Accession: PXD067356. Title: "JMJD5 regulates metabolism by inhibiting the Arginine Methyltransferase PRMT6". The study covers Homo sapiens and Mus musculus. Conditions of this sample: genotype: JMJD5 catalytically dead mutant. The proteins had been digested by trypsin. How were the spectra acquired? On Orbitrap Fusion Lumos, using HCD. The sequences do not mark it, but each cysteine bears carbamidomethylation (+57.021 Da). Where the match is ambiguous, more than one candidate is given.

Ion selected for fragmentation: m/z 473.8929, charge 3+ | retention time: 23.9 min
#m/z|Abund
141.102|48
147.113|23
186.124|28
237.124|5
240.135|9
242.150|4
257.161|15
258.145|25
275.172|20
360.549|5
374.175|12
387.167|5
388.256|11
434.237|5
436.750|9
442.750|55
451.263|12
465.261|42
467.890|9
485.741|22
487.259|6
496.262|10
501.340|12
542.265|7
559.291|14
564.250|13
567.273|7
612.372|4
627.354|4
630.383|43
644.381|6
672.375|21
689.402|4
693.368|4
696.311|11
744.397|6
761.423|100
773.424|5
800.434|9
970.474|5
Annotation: y1+ +K = 147.113; y2+ +Q = 275.172; y5+ +FRD = 693.368; y8+ +GGY = 970.474; y8++ = 485.741; y9++ +Y = 567.273; y2-H2O+ = 257.161; y2-NH3+ = 258.145; p-H2O+++ = 467.890
Plausible peptides: {"QGTYGGYFRDQK": 0.99}
Modified residues: none
Molecular formula: C63H90N18O20
Mass error: -0.7 ppm
Bond coverage: 5 of 11
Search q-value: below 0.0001
Observed mass: 1418.657 Da